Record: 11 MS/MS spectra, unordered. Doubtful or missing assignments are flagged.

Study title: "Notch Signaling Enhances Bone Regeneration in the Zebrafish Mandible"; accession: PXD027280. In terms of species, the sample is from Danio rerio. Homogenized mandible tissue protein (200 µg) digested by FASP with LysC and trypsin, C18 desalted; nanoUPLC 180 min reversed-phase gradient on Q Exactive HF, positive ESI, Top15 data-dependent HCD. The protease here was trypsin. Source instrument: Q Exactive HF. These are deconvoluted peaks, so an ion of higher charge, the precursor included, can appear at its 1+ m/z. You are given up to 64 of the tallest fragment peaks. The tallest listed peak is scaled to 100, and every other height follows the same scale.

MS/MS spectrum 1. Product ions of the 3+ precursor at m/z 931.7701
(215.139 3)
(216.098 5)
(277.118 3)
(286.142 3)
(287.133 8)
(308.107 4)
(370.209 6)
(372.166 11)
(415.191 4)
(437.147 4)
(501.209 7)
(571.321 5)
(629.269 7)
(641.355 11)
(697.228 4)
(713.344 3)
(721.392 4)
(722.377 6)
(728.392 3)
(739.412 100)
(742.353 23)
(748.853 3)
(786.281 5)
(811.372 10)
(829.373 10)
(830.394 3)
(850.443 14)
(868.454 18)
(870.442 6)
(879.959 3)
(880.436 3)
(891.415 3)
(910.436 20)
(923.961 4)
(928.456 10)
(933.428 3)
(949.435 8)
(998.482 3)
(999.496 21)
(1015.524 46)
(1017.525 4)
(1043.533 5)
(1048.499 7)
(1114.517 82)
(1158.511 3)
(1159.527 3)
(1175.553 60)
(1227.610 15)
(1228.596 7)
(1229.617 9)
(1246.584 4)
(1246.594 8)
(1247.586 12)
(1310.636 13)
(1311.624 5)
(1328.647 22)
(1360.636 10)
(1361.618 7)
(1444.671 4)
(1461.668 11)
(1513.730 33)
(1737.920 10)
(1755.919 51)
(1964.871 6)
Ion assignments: int VAD (286.142) | int TNA (287.133) | b3 (372.166) | b7^2 (415.191) | int C[Carbamidomethyl]FE (437.147) | b4 (501.209) | b5 (629.269) | b13-17^2 (713.344) | b6 (742.353) | b14-17^2 (748.853) | b7-18 (811.372) | b7 (829.373) | b8-18 (910.436) | b8 (928.456) | y16^2 (933.428) | b9 (999.496) | b10 (1114.517) | b11 (1227.610) | b12-18 (1310.636) | b12-17 (1311.624) | b12 (1328.647) | y23^2 (1361.618) | b14 (1513.730)
Candidate peptides:
1. AYHEQLSVADITNAC[Carbamidomethyl]FEPANQM[Carbamidomethyl]VK: 0.45
2. AYHEQLSVADITNAC[Carbamidomethyl]FE[Carbamidomethyl]PANQMVK: 0.20
3. AYHEQLSVADITNAC[Carbamidomethyl]FEPANQMVK[Carbamidomethyl]: 0.05

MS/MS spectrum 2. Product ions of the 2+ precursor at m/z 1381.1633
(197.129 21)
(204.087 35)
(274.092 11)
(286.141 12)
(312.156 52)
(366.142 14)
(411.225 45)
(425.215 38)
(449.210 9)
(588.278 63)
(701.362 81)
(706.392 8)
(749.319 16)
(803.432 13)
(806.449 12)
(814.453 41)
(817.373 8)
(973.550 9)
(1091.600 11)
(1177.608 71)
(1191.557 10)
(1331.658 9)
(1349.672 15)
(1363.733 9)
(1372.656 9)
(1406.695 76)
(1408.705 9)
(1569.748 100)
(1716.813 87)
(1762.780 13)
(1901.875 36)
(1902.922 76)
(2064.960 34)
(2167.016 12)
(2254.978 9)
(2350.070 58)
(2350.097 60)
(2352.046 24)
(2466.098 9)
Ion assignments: b2 (197.129) | int PST (286.141) | int PVD (312.156) | b4 (411.225) | y3 (425.215) | y4 (588.278) | y5 (701.362) | y6 (814.453) | y9 (1177.608) | b11 (1191.557) | y11-18 (1331.658) | y11 (1349.672) | y12 (1406.695) | y13 (1569.748) | y14 (1716.813) | y16 (1901.875) | y17 (2064.960) | y20 (2350.097)
Candidate peptides:
1. VPVDPSTYGQFYGGDSYIILYSYR via the M+1 peak: 0.99
Formula: C130H182N28O39
Monoisotopic mass: 2759.3119 Da
Protein's organism: Danio rerio
Residues whose order the peaks leave open: V1-P2, V3-D4, P5-T7, G9-Q10, G14-D15, S16-I18, S22-R24

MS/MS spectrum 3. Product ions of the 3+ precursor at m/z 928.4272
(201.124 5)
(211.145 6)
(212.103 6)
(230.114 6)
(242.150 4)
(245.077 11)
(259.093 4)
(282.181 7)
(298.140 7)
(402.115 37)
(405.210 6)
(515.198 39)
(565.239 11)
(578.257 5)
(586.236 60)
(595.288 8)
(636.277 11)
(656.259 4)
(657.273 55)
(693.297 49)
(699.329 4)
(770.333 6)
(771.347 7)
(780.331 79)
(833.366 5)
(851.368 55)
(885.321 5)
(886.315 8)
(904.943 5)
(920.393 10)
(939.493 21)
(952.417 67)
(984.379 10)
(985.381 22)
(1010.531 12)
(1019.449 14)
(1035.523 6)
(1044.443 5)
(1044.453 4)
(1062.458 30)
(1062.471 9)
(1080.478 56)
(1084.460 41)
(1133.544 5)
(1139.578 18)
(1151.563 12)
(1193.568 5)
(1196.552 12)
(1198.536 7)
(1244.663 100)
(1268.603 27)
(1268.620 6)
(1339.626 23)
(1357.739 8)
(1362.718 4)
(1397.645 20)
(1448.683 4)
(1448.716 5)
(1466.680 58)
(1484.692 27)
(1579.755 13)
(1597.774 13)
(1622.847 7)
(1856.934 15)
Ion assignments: none made
Candidate peptides: unidentified

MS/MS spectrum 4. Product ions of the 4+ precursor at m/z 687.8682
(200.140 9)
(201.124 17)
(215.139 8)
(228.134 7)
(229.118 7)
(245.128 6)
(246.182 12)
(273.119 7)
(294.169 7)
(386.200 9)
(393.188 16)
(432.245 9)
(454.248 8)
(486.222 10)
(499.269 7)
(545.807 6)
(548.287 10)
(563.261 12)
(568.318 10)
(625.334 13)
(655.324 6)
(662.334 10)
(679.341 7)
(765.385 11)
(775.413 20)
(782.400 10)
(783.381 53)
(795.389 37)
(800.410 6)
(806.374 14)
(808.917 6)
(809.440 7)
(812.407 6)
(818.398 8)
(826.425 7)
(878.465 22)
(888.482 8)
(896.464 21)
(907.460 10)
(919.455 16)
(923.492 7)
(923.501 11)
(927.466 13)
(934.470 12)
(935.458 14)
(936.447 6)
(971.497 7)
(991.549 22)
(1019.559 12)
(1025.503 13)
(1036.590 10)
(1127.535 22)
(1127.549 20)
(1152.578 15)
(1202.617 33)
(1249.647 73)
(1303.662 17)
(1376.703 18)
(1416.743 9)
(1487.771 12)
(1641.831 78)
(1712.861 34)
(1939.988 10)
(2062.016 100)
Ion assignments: y2 (246.182) | int PGTH (393.188) | y4 (432.245) | b10-17^2 (545.807) | b5 (568.318) | y11^2 (625.334) | y7 (795.389) | y15-18^2 (812.407) | b8 (923.501) | b9-17 (1019.559) | b9 (1036.590) | y11 (1249.647) | y13 (1487.771) | y15 (1641.831) | y16 (1712.861) | y18 (1939.988)
Candidate peptides:
1. RKPADLQNLAPGTHPPFITFN[Deamidated]GEVK: 0.85
Formula: C125H194N34O36
Monoisotopic mass: 2747.4395 Da
Protein's organism: Danio rerio
Residues whose order the peaks leave open: R1-D5, L6-Q7, P11-G12, T13-H14, P15-I18, T19-N21, G22-E23, V24-K25

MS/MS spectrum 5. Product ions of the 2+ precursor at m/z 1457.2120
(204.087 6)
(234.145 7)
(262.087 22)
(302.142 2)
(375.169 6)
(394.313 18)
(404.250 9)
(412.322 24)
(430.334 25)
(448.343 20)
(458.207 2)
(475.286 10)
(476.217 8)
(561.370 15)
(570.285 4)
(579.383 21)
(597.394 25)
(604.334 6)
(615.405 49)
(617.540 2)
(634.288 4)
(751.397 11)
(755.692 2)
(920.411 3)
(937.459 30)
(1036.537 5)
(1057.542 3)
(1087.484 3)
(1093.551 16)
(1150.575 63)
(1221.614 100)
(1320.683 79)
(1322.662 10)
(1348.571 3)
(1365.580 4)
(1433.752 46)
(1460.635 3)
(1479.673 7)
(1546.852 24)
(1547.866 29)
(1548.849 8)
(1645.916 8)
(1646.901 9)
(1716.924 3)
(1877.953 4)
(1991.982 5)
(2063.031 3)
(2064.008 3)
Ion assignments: y2 (234.145) | b2 (262.087) | b3 (375.169) | y4 (404.250) | b4-18 (458.207) | y5 (475.286) | b4 (476.217) | b6-64 (570.285) | y6 (604.334) | b6 (634.288) | y7 (751.397) | b9 (920.411) | y9 (937.459) | y10 (1036.537) | y11 (1093.551) | y12 (1150.575) | y13 (1221.614) | y14 (1320.683) | b13-17 (1348.571) | b13 (1365.580) | y15 (1433.752) | b14-18 (1460.635) | y16 (1546.852) | y16+i (1547.866) | y17 (1645.916) | y18 (1716.924) | y20 (1991.982) | y21 (2063.031)
Candidate peptides:
1. NM[Oxidation]ITGTSQADC[Carbamidomethyl]AVLIVAGGVGEFEAGISK via the M+2 peak: 0.99
Formula: C123H203N33O44S2
Monoisotopic mass: 2910.4103 Da
Protein's organism: Danio rerio
Residues whose order the peaks leave open: N1-M2, G5-T6, S7-Q8, D10-C11, G21-E22, G26-I27, S28-K29

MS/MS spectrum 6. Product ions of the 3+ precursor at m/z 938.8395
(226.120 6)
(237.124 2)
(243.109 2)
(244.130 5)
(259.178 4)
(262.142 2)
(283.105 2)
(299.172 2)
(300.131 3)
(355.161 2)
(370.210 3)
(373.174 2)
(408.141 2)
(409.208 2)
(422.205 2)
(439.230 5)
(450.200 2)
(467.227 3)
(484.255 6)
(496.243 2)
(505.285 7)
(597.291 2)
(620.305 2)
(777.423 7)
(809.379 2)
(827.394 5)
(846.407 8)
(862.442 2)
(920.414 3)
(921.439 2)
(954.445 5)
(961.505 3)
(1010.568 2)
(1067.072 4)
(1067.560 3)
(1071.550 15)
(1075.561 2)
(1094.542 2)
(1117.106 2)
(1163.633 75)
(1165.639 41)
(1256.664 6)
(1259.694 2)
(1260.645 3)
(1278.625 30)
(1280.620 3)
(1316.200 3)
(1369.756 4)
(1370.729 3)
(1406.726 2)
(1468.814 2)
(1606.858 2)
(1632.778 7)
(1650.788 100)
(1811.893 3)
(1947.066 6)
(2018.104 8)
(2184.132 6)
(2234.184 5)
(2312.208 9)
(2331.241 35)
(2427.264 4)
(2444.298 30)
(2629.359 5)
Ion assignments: int LGQ (299.172) | int GQN (300.131) | b4 (370.210) | b5-17 (467.227) | b5 (484.255) | y4 (505.285) | y5 (620.305) | y7 (846.407) | y9 (1071.550) | y20^2 (1117.106) | y21^2 (1165.639) | y11 (1256.664) | y12 (1369.756) | y13 (1468.814) | y17 (1947.066) | y18 (2018.104) | y21-18 (2312.208) | y22-17 (2427.264) | y22 (2444.298) | y24 (2629.359)
Candidate peptides:
1. ALGQNPTNAEVLHVLGKPKPEDMQVK via the M+1 peak: 0.99
Formula: C123H205N35O38S
Monoisotopic mass: 2812.4905 Da
Protein's organism: Danio rerio
Residues whose order the peaks leave open: A1-L2, G3-Q4, T7-N8, E10-H13, G16-K17, P18-K19, P20-E21, M23-K26

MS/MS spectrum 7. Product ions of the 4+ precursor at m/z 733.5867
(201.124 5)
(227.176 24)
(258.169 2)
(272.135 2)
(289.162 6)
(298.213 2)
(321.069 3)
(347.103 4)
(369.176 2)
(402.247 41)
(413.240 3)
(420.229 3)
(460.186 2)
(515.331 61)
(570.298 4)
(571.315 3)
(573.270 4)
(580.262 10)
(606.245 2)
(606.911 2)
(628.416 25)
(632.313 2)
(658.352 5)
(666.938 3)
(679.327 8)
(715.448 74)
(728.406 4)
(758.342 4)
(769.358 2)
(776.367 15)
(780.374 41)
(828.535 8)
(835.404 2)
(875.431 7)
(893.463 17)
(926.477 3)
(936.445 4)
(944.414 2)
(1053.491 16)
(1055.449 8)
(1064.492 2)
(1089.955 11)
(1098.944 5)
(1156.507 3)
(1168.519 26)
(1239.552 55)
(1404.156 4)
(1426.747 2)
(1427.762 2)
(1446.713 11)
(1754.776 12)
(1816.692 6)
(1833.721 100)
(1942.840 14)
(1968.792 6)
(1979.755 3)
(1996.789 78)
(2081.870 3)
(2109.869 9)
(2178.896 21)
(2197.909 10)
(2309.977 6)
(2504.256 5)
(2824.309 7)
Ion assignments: y6 (632.313) | y8 (776.367) | y9 (875.431) | b16 (1754.776) | b18 (1942.840)
Candidate peptides:
1. FSHDADPEVSHNSIFAMGLVGSGTNNAR via the M+1 peak: 0.35
2. FSHDADPEVSHN[Deamidated]SIFAMGLVGSGTNNAR: 0.15

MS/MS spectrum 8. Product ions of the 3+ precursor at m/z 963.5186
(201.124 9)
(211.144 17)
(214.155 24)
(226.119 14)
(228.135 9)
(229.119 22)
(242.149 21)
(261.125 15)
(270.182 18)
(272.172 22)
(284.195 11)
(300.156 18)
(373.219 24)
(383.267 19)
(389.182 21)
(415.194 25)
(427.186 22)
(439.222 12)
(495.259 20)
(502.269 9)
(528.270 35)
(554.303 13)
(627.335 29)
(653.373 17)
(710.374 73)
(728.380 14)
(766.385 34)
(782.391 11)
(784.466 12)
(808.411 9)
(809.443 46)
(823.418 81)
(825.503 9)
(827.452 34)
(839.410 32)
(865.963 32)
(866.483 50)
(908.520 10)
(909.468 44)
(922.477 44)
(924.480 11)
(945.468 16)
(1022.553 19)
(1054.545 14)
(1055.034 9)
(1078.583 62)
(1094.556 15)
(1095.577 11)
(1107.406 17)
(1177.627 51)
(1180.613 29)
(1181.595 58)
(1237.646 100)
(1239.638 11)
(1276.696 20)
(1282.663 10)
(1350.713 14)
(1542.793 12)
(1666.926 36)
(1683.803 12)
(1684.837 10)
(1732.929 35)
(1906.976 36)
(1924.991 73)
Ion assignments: a2 (201.124) | b2 (229.119) | int M[Oxidation]I (261.125) | y2 (272.172) | int VEA (300.156) | y3 (373.219) | b4-18 (439.222) | y9-18^2 (502.269) | b5 (528.270) | int PPM[Oxidation]IV (554.303) | b6 (627.335) | int PPM[Oxidation]IVV (653.373) | b7-18 (710.374) | b7 (728.380) | y6 (766.385) | b8-18 (809.443) | y7 (823.418) | b8 (827.452) | y16^2 (865.963) | b9-18 (908.520) | y8 (922.477) | y10 (1078.583) | y11 (1177.627) | y12 (1276.696) | b13 (1350.713) | y16-64 (1666.926)
Candidate peptides:
1. EVVEAVTVVETPPM[Oxidation]IVVGVVGYVMTPR via the M+2 peak: 0.85
2. EVVEAVTVVETPP[Oxidation]MIVVGVVGYVMTPR via the M+2 peak: 0.10
Formula: C130H216N30O39S2
Monoisotopic mass: 2885.5282 Da
Protein's organism: Danio rerio
Residues whose order the peaks leave open: E1-V2, V3-A5, V9-T11, M14-I15, G18-V19, Y22-M24, P26-R27

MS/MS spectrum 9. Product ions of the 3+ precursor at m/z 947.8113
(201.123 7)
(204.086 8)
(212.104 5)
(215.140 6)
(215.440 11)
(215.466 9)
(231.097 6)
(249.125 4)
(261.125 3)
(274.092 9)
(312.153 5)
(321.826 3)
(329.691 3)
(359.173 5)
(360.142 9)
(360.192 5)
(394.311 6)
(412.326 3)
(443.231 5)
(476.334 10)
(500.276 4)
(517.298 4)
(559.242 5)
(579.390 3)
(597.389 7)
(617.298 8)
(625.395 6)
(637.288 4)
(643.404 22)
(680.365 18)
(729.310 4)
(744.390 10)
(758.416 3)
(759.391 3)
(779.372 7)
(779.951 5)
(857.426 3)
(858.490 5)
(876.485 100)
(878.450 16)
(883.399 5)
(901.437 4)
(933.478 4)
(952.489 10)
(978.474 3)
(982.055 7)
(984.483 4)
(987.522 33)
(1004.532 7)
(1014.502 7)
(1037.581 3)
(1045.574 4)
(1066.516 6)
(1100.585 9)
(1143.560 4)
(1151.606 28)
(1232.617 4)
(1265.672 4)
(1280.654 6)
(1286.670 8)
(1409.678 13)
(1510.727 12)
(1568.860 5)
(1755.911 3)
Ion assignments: b2 (201.123) | int TI (215.140) | int TE (231.097) | b3-18 (312.153) | int TEE (360.142) | int PVY (360.192) | y4-17 (500.276) | y4 (517.298) | b5 (559.242) | y5 (680.365) | y7 (876.485) | b8-18 (883.399) | b8 (901.437) | y8-17 (987.522) | y8 (1004.532) | b9 (1014.502) | b10-18 (1143.560) | y9 (1151.606) | b11 (1232.617) | y10 (1280.654) | y11 (1409.678) | y12 (1510.727)
Candidate peptides:
1. LSENN[Deamidated]IQTIFAVTEEFQPVYQELK: 0.55
2. LSEN[Deamidated]NIQTIFAVTEEFQPVYQELK: 0.40
Protein's organism: Danio rerio

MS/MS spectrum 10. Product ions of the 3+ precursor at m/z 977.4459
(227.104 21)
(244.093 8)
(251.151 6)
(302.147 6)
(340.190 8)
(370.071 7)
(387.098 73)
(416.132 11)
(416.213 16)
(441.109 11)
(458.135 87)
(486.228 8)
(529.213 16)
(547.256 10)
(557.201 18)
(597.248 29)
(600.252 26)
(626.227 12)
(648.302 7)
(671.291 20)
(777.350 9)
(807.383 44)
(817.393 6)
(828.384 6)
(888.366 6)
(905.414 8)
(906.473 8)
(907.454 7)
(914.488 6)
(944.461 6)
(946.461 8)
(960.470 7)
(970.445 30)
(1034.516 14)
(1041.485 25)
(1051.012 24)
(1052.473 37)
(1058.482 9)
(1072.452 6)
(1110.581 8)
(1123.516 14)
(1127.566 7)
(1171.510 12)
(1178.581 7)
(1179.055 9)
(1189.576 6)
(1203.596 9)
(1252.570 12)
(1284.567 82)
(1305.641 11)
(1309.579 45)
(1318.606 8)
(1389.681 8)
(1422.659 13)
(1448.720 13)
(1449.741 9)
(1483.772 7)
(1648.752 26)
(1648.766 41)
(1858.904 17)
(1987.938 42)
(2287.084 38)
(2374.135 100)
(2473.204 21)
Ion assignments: int EN (244.093) | b3-17 (370.071) | b3 (387.098) | b4-17 (441.109) | b4 (458.135) | b5 (557.201) | b6-18 (626.227) | y13-17^2 (807.383) | y7 (946.461) | y17^2 (1051.012) | y8-17 (1058.482) | b9 (1072.452) | y19-18^2 (1178.581) | y19-17^2 (1179.055) | y9 (1203.596) | y10 (1318.606) | y11 (1389.681) | y15 (1858.904) | y16 (1987.938) | y18 (2287.084) | y19 (2374.135) | y20 (2473.204)
Candidate peptides:
1. C[Carbamidomethyl]N[Ammonia-loss]EAVSWLENNQLADKEEYEHQLK: 0.40

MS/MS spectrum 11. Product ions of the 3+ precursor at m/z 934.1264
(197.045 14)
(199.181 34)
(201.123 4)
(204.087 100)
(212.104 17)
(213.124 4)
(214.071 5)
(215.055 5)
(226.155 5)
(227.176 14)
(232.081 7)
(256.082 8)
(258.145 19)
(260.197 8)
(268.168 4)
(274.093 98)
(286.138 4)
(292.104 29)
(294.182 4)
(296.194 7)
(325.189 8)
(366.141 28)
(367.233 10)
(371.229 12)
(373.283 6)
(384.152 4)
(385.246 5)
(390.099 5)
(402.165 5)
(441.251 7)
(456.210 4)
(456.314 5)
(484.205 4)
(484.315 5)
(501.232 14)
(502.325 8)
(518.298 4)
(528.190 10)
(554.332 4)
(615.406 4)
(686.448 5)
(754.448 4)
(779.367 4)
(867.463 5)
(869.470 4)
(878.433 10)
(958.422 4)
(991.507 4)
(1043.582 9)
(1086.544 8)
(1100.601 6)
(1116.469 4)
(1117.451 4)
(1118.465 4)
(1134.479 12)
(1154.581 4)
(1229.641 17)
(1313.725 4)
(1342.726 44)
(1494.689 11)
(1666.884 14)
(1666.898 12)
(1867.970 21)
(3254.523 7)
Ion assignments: y2 (260.197) | int PNI (325.189) | y3 (373.283) | b4-18 (384.152) | b4 (402.165) | b5-17 (484.205) | y4-18 (484.315) | b5 (501.232) | y4 (502.325) | y5 (615.406) | y6 (686.448) | y15^2 (869.470) | y18-17^2 (991.507) | y9 (1100.601) | b12-18 (1116.469) | b12-17 (1117.451) | b12 (1134.479) | y10 (1229.641) | y11 (1342.726) | y14 (1666.898) | y16-17 (1867.970)
Candidate peptides:
1. DATNVGDEGGFAPNILENNE[Carbamidomethyl]ALELLK: 0.25
2. DATNVGDEGGFAPNILE[Carbamidomethyl]NNEALELLK: 0.15